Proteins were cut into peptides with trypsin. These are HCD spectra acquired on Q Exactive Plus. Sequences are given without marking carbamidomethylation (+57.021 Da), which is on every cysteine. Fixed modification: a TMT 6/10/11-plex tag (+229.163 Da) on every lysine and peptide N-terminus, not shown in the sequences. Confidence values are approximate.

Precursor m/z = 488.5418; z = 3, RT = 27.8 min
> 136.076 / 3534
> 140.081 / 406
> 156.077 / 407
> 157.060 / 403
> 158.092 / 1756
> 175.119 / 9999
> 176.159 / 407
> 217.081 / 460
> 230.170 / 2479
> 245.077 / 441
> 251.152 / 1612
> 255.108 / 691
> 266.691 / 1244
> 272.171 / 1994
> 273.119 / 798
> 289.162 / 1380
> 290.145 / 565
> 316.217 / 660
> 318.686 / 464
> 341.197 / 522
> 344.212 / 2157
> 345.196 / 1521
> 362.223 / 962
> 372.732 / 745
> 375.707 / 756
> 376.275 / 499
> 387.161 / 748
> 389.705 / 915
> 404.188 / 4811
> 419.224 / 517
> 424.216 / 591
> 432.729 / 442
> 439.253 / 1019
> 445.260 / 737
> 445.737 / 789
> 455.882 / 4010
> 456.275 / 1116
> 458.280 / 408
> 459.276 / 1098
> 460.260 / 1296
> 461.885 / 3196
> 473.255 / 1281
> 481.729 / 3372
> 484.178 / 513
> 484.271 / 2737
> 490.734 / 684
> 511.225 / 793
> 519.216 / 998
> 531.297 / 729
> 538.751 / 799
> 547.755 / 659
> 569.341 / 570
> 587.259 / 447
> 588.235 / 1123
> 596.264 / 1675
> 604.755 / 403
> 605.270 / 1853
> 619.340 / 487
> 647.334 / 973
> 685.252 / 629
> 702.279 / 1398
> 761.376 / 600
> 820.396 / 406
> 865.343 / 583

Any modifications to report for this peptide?
Modified: yes (phosphorylation on S5).

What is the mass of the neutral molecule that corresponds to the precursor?
Neutral mass: 1462.604 Da; formula: (m/z − 1.00728) × 3.

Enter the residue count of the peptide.
9 residues.

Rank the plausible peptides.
{"DRYNS[Phospho]DNDR": "99%"}

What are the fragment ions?
- y1, 175.119
- y2, 290.145
- y3, 404.188
- y4, 519.216
- b1, 345.196
- b2^2, 251.152
- b4^2, 389.705
- y1-NH3, 158.092
- y2-NH3, 273.119
- y3-NH3, 387.161
- y5-H3PO4, 588.235
- y6-H3PO4, 702.279
- y7-H3PO4, 865.343
- y8-H3PO4^2, 511.225
- b2-NH3, 484.271
- b3-NH3, 647.334
- b4-NH3, 761.376
- b5-H3PO4^2, 424.216
- b6-H3PO4^2, 481.729
- b7-H3PO4^2, 538.751
- b8-H3PO4^2, 596.264
- parent-H3PO4^3, 455.882
- immonium Y, 136.076
- cleaved tag, 230.170

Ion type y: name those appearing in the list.
y1, y2, y3 and y4.

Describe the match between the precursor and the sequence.
The error is -0.4 ppm, given a calculated m/z of 488.5420.